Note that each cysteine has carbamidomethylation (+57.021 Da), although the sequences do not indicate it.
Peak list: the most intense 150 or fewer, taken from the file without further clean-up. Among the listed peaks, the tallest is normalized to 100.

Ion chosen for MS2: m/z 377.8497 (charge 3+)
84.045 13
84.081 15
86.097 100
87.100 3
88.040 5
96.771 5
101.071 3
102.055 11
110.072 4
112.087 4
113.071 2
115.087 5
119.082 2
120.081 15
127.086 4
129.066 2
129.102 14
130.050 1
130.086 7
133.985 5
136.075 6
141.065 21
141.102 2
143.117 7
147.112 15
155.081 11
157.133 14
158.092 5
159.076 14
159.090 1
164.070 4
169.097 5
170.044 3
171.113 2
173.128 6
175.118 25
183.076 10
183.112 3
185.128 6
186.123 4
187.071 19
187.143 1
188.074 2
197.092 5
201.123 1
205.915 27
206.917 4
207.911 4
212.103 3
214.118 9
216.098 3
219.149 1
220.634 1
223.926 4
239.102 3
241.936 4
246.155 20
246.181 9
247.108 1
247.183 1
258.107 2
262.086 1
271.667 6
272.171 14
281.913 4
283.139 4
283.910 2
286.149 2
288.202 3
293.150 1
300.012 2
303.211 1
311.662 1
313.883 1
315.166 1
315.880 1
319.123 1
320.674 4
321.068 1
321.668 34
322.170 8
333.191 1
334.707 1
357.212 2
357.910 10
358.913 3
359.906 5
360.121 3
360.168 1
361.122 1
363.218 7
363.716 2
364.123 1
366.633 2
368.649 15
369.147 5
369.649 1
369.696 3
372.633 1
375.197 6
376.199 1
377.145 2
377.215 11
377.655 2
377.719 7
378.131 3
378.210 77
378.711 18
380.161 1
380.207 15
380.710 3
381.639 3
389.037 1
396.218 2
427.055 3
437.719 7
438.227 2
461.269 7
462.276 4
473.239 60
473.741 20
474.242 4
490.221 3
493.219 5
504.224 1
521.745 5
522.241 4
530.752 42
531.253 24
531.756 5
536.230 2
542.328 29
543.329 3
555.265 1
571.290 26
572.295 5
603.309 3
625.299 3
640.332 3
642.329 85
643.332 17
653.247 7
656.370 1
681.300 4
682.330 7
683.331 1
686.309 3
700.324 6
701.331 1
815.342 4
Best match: ADADRLDEAR 99%
Modifications: none | Molecular formula: C44H74N16O19 | Monoisotopic mass: 1130.5316 Da | Cleavages seen: 9 of 9 | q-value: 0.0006 | Precursor neutral mass: 1130.527 Da | Order not shown by the fragments: none
Interpreted peaks: 84.045 immonium E-H2O, 86.097 immonium L/I, 87.100 immonium L/I 13C, 88.040 immonium D, 102.055 immonium E, 112.087 immonium R-NH3, 158.092 y1-NH3, 159.076 a2, 175.118 y1, 187.071 b2, 188.074 b2 13C, 246.155 y2, 258.107 b3, 293.150 y5-H2O(2+), 375.197 y3, 376.199 y3 13C, 380.207 y6(2+), 380.710 y6(2+) 13C, 437.719 y7(2+), 473.239 y8(2+), 473.741 y8(2+) 13C, 474.242 y8(2+) 13C2, 490.221 y4, 521.745 y9-H2O(2+), 522.241 y9-NH3(2+), 530.752 y9(2+), 531.253 y9(2+) 13C, 531.756 y9(2+) 13C2, 603.309 y5

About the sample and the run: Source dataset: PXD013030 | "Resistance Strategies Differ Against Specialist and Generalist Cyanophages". Experimental condition: organism: Synechococcus; treatment: cyanophage infection. Protein cleavage by trypsin. The instrument was Q Exactive, and the fragmentation method was HCD.